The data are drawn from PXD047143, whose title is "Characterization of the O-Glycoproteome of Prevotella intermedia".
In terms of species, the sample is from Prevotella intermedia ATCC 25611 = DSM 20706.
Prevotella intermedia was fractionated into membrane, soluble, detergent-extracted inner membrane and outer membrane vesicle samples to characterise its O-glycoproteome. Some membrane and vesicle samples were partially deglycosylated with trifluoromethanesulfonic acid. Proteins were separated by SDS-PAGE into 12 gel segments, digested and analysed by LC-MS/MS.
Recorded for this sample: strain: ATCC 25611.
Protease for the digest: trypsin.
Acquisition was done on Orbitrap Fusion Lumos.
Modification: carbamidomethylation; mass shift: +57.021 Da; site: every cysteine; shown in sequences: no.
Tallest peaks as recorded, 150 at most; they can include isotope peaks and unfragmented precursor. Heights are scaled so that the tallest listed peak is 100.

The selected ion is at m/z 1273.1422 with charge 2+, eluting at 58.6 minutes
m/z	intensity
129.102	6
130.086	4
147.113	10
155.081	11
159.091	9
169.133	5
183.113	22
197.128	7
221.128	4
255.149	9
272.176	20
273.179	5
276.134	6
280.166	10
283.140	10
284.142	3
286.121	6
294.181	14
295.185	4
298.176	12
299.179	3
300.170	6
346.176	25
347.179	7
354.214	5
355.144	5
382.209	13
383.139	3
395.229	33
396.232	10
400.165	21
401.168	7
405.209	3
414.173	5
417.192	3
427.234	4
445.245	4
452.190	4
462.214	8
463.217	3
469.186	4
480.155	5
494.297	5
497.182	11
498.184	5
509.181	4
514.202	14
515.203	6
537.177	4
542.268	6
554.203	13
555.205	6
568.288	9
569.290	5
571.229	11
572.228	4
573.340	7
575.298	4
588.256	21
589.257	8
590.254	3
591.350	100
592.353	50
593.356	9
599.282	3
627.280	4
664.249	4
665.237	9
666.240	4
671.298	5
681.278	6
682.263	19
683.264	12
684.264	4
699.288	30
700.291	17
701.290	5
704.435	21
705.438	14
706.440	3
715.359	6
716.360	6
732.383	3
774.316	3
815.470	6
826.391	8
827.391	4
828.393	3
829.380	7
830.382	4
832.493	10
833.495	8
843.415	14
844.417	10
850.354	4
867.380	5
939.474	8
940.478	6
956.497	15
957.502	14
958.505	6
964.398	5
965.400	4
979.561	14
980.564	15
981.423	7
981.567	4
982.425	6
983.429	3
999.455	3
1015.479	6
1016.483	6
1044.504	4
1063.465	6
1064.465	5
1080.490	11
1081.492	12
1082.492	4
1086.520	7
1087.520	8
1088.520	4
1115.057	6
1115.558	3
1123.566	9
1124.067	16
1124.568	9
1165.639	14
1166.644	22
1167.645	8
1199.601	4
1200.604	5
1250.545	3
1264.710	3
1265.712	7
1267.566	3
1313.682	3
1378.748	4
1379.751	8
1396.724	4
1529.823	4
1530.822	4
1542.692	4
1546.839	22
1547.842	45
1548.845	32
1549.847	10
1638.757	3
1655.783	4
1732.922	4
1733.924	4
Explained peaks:
ion	m/z
y1 +K	147.113
y2 +F	294.181
y3 +T	395.229
y4 +V	494.297
y5 +P	591.350
y6 +L	704.435
y7 +Q	832.493
y8 +F	979.561
y9 +W	1165.639
y10 +V	1264.710
y15	1732.922
y20^2+	1123.566
b2 +WI	300.170
y1-H2O	129.102
y1-NH3	130.086
y5-H2O	573.340
y7-NH3	815.470
y13-H2O	1529.823
b9-NH3	981.423
a2	272.176
PVT-H2O internal	280.166
GQP internal	283.140
PGM internal	286.121
PVT internal	298.176
PGMN internal	400.165
NNGQ internal	414.173
PVTF internal	445.245
WFQ internal	462.214
PGMNNG internal	571.229
WFQL internal	575.298
immonium W	159.091
a2 iso1	273.179
GQP internal iso1	284.142
y2 iso1	295.185
PVT internal iso1	299.179
y3 iso1	396.232
PGMN internal iso1	401.168
WFQ internal iso1	463.217
PGMNNG internal iso1	572.228
y5 iso1	592.353
y5 iso2	593.356
y6 iso1	705.438
y6 iso2	706.440
y7 iso1	833.495
y8 iso1	980.564
y8 iso2	981.567
b9-NH3 iso1	982.425
b9-NH3 iso2	983.429
y20^2+ iso1	1124.067
y20^2+ iso2	1124.568
y13-H2O iso1	1530.822
y15 iso1	1733.924
Ranked matches:
#1 WIPGMNNGQPAN[Deamidated]VWFQLPVTFK 0.75
#2 WIPGMNN[Deamidated]GQPANVWFQLPVTFK 0.10
#3 WIPGMNNGQ[Deamidated]PANVWFQLPVTFK 0.05
The fragments leave the site open.